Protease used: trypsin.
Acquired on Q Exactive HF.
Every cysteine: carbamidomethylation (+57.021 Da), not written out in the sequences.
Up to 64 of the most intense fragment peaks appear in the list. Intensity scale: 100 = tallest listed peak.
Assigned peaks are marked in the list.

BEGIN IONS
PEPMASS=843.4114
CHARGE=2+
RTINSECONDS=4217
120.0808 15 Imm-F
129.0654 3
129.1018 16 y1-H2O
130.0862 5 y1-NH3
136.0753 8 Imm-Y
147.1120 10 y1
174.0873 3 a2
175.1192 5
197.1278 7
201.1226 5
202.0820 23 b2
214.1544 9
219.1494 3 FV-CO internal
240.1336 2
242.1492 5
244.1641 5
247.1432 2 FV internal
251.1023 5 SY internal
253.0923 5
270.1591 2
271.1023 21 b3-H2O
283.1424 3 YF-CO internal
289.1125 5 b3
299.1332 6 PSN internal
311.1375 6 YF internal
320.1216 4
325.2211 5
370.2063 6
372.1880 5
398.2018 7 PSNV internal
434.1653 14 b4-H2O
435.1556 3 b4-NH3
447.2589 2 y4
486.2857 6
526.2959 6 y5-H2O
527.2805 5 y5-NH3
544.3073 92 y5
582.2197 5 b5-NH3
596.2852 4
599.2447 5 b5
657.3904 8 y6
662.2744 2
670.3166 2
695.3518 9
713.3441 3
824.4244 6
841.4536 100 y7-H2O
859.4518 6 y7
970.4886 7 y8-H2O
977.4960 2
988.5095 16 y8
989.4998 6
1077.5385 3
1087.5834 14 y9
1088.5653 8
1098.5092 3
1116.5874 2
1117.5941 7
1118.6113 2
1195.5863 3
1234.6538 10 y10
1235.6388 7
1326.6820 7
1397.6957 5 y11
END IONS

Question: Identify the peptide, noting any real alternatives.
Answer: NSSYFVEW(+15.99)IPSNVK
Confidence: 90%
Alternative assignments: none

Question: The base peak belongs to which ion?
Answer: Ion y7-H2O is the peak at m/z 841.4536: the last 7 residues (WIPSNVK), charge 1+ after loss of water.